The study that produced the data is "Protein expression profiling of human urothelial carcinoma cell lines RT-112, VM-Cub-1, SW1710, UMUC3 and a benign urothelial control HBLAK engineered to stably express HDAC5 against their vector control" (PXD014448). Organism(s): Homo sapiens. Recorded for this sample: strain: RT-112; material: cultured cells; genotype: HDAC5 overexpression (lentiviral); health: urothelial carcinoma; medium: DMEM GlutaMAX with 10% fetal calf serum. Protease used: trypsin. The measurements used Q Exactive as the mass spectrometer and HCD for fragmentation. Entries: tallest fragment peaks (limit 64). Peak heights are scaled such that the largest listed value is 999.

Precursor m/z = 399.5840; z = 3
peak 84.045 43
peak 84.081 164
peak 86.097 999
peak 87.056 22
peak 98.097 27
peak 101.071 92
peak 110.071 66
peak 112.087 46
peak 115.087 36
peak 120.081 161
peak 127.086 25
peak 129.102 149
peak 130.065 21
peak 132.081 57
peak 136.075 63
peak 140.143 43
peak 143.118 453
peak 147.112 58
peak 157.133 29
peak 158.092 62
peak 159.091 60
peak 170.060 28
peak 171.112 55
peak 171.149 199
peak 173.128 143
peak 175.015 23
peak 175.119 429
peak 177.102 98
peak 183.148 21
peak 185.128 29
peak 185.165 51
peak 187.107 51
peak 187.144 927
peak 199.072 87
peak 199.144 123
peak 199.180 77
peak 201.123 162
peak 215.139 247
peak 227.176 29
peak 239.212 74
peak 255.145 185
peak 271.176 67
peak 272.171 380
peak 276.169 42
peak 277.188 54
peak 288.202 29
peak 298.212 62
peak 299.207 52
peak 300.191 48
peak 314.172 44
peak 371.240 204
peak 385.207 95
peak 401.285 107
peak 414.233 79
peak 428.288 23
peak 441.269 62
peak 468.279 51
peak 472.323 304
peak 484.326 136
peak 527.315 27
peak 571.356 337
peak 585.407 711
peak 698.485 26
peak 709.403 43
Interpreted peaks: 175.119 y1 | 272.171 y2 | 371.240 y3 | 484.326 y4 | 571.356 y5 | 171.112 b1 | 299.207 b2 | 414.233 b3 | 527.315 b4 | 158.092 y1-NH3 | 255.145 y2-NH3 | 143.118 a1 | 300.191 internal IVS | 84.081 immonium K-NH3 | 86.097 immonium L/I | 112.087 immonium R-NH3
Possible peptides:
  [Carbamidomethyl]-LKDIVSLVPR - 0.85
  another sequence or form - 0.15
PTMs: carbamidomethylation on the N-terminus | Theoretical neutral mass: 1195.7289 Da | Error: +1.1 ppm | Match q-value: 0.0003 | From protein: Fatty acid CoA ligase Acsl3 (ACSL3, O95573) | Position in protein: 221-230 | Protein's organism: Homo sapiens